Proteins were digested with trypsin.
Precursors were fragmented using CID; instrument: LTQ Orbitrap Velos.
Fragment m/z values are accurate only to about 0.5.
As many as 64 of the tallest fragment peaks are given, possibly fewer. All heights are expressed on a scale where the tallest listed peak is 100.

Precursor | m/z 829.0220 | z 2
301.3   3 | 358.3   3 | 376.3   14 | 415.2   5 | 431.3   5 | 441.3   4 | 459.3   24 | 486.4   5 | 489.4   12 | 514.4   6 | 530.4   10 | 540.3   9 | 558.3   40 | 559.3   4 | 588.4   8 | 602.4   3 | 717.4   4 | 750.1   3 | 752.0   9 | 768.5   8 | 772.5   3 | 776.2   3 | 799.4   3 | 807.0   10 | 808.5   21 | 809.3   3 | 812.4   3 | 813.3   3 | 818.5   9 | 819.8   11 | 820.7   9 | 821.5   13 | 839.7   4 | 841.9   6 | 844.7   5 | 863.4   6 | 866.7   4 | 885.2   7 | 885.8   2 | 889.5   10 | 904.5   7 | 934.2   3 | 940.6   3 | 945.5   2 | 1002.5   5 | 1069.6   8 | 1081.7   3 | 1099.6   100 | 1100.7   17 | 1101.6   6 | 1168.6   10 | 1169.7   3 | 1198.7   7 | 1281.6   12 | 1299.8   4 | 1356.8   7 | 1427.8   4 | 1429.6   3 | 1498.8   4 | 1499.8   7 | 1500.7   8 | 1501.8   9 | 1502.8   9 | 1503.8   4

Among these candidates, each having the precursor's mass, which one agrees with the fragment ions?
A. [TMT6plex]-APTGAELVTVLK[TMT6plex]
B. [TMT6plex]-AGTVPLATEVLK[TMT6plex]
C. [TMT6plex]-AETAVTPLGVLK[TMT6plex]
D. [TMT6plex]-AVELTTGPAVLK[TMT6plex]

B

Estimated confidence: 99%
Labelled peaks:
- y_1, 376.3
- y_2, 489.4
- y_3, 588.4
- y_4, 717.4
- y_5, 818.5
- y_6, 889.5
- y_8, 1099.6
- y_9, 1198.7
- y_10, 1299.8
- y_11, 1356.8
- b_1, 301.3
- b_3, 459.3
- b_4, 558.3
- b_6, 768.5
- b_8, 940.6
- b_9, 1069.6
- b_10, 1168.6
- b_11, 1281.6
- y_8-H2O, 1081.7
- b_3-H2O, 441.3
- b_4-H2O, 540.3
- b_7-H2O, 821.5
- a_3, 431.3
- a_4, 530.4
- precursor-H2O++, 819.8
- b_4 13C, 559.3
- y_8 13C, 1100.7
- b_10 13C, 1169.7